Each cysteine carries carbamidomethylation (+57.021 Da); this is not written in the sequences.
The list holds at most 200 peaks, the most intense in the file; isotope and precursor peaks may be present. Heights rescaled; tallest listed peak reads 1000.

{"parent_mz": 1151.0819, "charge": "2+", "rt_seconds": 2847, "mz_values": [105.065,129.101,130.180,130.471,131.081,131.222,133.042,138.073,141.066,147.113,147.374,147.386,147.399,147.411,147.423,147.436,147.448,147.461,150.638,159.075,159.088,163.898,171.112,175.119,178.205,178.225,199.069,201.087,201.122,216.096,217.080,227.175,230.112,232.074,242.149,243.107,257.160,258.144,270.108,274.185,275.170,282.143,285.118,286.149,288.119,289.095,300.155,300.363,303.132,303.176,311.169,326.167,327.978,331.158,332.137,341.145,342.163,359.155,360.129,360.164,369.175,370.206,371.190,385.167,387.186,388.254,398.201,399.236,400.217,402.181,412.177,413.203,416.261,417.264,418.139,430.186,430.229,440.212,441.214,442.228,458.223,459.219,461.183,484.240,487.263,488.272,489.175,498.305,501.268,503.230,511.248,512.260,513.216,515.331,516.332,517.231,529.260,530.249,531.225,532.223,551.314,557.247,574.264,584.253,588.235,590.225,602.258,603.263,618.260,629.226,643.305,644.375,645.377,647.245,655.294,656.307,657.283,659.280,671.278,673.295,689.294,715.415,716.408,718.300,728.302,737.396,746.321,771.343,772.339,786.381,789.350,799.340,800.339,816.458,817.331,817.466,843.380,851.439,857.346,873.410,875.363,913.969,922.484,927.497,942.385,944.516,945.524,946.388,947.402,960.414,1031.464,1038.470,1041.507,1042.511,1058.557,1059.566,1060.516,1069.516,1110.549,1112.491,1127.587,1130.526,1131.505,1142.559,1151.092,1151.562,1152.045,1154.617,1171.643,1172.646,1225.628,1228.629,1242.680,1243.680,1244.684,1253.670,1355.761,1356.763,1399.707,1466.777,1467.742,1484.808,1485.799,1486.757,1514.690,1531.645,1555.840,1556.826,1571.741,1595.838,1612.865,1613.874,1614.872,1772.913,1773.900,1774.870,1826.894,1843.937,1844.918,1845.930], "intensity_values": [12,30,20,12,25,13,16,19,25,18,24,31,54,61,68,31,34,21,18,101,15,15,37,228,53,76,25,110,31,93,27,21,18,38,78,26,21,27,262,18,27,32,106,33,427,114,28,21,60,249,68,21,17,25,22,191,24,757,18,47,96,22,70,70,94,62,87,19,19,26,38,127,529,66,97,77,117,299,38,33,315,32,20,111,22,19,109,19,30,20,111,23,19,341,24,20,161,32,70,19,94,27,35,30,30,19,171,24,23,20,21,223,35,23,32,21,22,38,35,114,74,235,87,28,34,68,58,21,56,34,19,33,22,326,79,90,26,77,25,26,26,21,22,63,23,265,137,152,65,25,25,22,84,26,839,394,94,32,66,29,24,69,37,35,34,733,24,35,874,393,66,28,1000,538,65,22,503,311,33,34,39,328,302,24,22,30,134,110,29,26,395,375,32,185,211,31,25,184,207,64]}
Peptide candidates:
  ASEAVACGAELALNQTAEVLQR [0.99]
Calculated mass: 2300.1431 Da | Error: +2.7 ppm | Backbone bonds with an ion: 20 of 21 | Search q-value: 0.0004
Explained peaks: 131.081 a2; 133.042 imm(C(cam)); 141.066 b2-H2O; 159.075 b2; 171.112 int(AV); 175.119 y1; 199.069 int(SE-H2O); 201.087 int(EA); 217.080 int(SE); 230.112 int(QT); 232.074 int(AC); 242.149 int(LQ); 243.107 int(NQ); 270.108 b3-H2O; 282.143 int(EAV-H2O); 286.149 y2-NH3; 288.119 b3; 289.095 int(ACG); 300.155 int(EAV); 303.176 y2; 331.158 a4; 341.145 b4-H2O; 359.155 b4; 360.129 int(ACGA); 360.164 b4 isotope; 371.190 int(EAVA); 387.186 int(SEAV); 399.236 y3-NH3; 402.181 int(AVAC); 416.261 y3; 417.264 y3 isotope; 418.139 int(CGAE); 430.229 a5; 440.212 b5-H2O; 441.214 b5-H2O isotope; 458.223 b5; 459.219 b5 isotope; 498.305 y4-NH3; 501.268 a6; 511.248 b6-H2O; 512.260 b6-H2O isotope; 515.331 y4; 516.332 y4 isotope; 529.260 b6; 644.375 y5; 645.377 y5 isotope; 671.278 b7-H2O; 689.294 b7; 715.415 y6; 716.408 y6 isotope; 728.302 b8-H2O; 746.321 b8; 799.340 b9-H2O; 800.339 b9-H2O isotope; 816.458 y7; 817.466 y7 isotope; 927.497 y8-NH3; 944.516 y8; 945.524 y8 isotope; 946.388 b10; 947.402 b10 isotope; 1058.557 y9; 1059.566 y9 isotope; 1112.491 b12-H2O; 1130.526 b12; 1142.559 prec-NH3^2+; 1151.092 prec^2+; 1154.617 y10-NH3; 1171.643 y10; 1172.646 y10 isotope; 1242.680 y11; 1243.680 y11 isotope; 1244.684 y11 2nd isotope; 1355.761 y12; 1356.763 y12 isotope; 1466.777 y13-H2O; 1484.808 y13; 1485.799 y13 isotope; 1555.840 y14; 1556.826 y14 isotope; 1595.838 y15-NH3; 1612.865 y15; 1613.874 y15 isotope; 1614.872 y15 2nd isotope; 1772.913 y16; 1773.900 y16 isotope; 1826.894 y17-NH3; 1843.937 y17; 1844.918 y17 isotope; 1845.930 y17 2nd isotope

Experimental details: Sample details: run type: standard; material: synthetic tryptic peptide pool. Tandem mass spectra were obtained on Orbitrap Fusion ETD by means of HCD fragmentation. These are synthetic peptides, not a digest.